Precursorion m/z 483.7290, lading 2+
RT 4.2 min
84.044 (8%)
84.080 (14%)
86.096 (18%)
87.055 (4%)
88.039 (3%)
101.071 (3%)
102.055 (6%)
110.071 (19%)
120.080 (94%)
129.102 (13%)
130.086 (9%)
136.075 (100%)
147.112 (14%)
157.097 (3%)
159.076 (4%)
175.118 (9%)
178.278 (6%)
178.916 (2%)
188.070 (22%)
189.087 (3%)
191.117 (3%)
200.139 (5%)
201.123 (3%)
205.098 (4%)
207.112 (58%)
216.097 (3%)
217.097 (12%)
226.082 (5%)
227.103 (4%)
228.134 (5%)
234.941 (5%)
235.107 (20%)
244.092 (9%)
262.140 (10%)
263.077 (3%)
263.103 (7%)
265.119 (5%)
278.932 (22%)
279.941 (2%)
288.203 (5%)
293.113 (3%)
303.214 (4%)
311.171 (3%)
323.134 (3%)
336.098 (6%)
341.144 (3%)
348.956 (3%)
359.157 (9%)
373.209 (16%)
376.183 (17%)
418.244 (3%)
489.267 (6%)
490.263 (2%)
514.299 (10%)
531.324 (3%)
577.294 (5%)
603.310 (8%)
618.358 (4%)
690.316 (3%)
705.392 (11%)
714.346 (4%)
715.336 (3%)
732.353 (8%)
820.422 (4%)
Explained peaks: 136.075: imm(Y), 207.112: a2, 235.107: b2, 86.096: imm(L/I), 376.183: y3, 84.080: imm(K-NH3), 147.112: y1, 129.102: y1-H2O, 217.097: b2-H2O, 262.140: y2, 130.086: y1-NH3, 244.092: internal EN, 359.157: y3-NH3, 603.310: y5, 732.353: y6, 84.044: imm(E-H2O), 102.055: imm(E), 489.267: y4, 226.082: internal EN-H2O, 200.139: internal NL-CO, 265.119: internal YE-CO, 228.134: internal NL, 714.346: y6-H2O, 87.055: imm(N), 293.113: internal YE, 88.039: imm(D), 216.097: internal EN-CO
Proposed sequence: AYENLNDK (confidence 99%)
Precursor mass error: -2.0 ppm
Bonds covered: 6 of 7
Source protein: Secretogranin-2 (SCG2, P13521)
Residues: 493-500
Taxon: Homo sapiens
Neutral mass: 965.443 Da
Cleavage: one end was not made by the enzyme

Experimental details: The sample derives from Homo sapiens. Experimental condition: material: conditioned medium; strain: leader subpopulation. The digesting enzyme was trypsin. The spectra come from Thermo Orbitrap Fusion Lumos Tribrid, and fragmentation was by HCD.